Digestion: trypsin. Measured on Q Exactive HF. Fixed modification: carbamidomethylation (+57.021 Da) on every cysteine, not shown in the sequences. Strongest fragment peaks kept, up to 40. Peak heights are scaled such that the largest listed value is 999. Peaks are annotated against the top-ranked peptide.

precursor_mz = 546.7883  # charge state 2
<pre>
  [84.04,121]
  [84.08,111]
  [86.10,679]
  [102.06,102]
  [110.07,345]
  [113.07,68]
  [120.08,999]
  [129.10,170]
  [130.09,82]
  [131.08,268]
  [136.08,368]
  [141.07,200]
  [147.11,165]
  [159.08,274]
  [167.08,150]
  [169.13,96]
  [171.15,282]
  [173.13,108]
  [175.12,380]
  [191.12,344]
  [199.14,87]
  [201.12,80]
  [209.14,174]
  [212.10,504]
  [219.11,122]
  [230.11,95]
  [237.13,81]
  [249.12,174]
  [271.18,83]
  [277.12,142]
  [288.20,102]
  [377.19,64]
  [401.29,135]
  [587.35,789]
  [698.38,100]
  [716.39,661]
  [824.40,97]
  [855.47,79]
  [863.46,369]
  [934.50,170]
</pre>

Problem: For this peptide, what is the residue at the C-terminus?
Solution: R (arginine).

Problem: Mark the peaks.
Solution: 175.12 (y1), 288.20 (y2), 401.29 (y3), 587.35 (y5), 716.39 (y6), 863.46 (y7), 934.50 (y8), 159.08 (b2), 230.11 (b3), 271.18 (y2-NH3), 698.38 (y6-H2O), 141.07 (b2-H2O), 212.10 (b3-H2O), 131.08 (a2), 191.12 (internal-AF-CO), 219.11 (internal-AF), 249.12 (internal-FE-CO), 277.12 (internal-FE), 84.04 (immonium E-H2O), 86.10 (immonium L/I), 102.06 (immonium E), 120.08 (immonium F)

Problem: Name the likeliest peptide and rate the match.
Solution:
1. ASAFEGEIIR (confidence 99%)

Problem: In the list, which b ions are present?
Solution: b2 and b3.

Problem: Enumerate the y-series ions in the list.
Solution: y1, y2, y3, y5, y6, y7 and y8.

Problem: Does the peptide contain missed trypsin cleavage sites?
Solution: There are none.